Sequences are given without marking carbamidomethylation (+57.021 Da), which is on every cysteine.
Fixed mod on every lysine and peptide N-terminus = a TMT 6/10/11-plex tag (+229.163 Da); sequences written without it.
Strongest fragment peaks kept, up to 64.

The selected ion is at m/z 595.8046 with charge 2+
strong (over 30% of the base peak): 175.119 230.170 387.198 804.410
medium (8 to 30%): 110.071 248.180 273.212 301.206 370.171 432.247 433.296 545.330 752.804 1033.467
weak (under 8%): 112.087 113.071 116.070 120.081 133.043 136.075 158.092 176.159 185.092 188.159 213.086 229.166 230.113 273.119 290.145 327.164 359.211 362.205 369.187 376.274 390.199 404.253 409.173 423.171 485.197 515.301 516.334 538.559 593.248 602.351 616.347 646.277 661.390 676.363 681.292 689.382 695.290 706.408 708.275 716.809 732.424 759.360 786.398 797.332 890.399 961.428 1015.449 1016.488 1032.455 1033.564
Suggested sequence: AMLGSDPDR
Match probability: 0.99
Runners-up: none
Mods: only the fixed ones
Calculated monoisotopic mass: 1189.5964 Da
Precursor mass error: -1.5 ppm
Explained intensity: 69%
Cleavages seen: 8 of 8
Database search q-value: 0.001
From protein: BTB domain-containing protein (NEMVEDRAFT_v1g96593, A7RX39)
Organism: Nematostella vectensis
Observed mass: 1189.595 Da
Peak identities: 387.198 -> y3 | 175.119 -> y1 | 804.410 -> b6 | 230.170 -> cleaved tag | 432.247 -> b2 | 301.206 -> b1 | 370.171 -> y3-NH3 | 545.330 -> b3 | 273.212 -> a1 | 602.351 -> b4 | 213.086 -> internal DP | 689.382 -> b5 | 158.092 -> y1-NH3 | 273.119 -> y2-NH3 | 1016.488 -> b8 | 112.087 -> imm. R-NH3 | 786.398 -> b6-H2O | 404.253 -> a2 | 890.399 -> y8 | 661.390 -> a5 | 290.145 -> y2 | 369.187 -> y3-H2O | 646.277 -> y6 | 759.360 -> y7 | 485.197 -> y4-NH3 | 185.092 -> internal DP-CO

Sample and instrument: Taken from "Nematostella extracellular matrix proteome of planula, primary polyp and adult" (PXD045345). The sample was prepared from Nematostella vectensis. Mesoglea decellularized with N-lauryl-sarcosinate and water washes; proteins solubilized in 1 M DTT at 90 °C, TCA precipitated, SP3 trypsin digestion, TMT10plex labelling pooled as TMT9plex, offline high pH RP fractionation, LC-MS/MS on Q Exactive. Sample conditions: material: decellularized mesoglea (extracellular matrix). The digesting enzyme was trypsin. Run on Q Exactive.